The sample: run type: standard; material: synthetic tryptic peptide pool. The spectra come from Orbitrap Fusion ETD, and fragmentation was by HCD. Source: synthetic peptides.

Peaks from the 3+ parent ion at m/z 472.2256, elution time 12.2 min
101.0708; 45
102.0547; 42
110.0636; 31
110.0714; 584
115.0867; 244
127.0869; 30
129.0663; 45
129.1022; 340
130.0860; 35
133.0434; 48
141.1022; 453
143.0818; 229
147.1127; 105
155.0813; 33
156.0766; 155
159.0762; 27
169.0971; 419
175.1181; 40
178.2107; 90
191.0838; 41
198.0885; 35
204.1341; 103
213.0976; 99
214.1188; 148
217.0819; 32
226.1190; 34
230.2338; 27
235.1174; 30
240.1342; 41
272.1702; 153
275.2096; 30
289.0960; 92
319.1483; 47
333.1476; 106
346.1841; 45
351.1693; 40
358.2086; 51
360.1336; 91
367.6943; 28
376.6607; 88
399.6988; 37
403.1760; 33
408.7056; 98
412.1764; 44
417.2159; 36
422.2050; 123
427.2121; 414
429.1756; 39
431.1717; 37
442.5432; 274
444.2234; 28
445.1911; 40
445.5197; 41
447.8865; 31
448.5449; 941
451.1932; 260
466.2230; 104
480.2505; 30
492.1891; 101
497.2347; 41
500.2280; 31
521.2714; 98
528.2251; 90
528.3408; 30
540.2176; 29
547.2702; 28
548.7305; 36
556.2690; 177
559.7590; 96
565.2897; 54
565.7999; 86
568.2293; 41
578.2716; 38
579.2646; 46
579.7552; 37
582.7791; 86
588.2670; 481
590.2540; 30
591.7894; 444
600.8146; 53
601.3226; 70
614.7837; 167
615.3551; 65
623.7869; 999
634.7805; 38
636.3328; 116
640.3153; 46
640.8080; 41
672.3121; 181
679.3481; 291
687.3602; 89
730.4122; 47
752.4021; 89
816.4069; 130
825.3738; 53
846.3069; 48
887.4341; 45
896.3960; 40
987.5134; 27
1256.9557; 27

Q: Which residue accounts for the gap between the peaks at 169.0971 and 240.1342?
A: The gap comes to 71.0371. The residue that fits is alanine (A), residue mass 71.0371.

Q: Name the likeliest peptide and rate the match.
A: APAGC[+57.0215]AAHSAVAM[+15.9949]GK
Probability correct: 99%

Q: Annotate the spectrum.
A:
- int(AG-CO), 101.07
- immonium H, 110.07
- int(AA-CO), 115.09
- int(AG), 129.07
- y(1)-H2O, 129.10
- y(1)-NH3, 130.09
- immonium C(cam), 133.04
- a(2), 141.10
- int(AA), 143.08
- y(1), 147.11
- int(SA), 159.08
- b(2), 169.10
- y(2), 204.13
- int(PAG), 226.12
- b(3), 240.13
- int(AGC[+57.0215]), 289.10
- y(3), 351.17
- y(4)-CH4SO, 358.21
- int(AGC[+57.0215]A), 360.13
- y(8)-H2O++, 399.70
- b(9)-H2O++, 403.18
- y(8)++, 408.71
- b(9)++, 412.18
- y(4), 422.21
- y(9)++, 444.22
- y(14)+++, 448.54
- precursor-H2O+++, 466.22
- b(11)++, 497.23
- a(6), 500.23
- y(5), 521.27
- b(6), 528.23
- y(12)-CH4SO++, 556.27
- y(11)++, 559.76
- y(12)-H2O++, 579.26
- y(12)-NH3++, 579.76
- y(12)++, 588.27
- y(13)-CH4SO++, 591.79
- y(13)-H2O++, 614.78
- y(13)++, 623.79
- b(14)++, 634.78
- y(14)-CH4SO++, 640.32
- y(14)-CH4SO++ isotope, 640.81
- y(14)++, 672.31
- y(7), 679.35
- y(8)-CH4SO, 752.40
- y(8), 816.41
- y(9), 887.43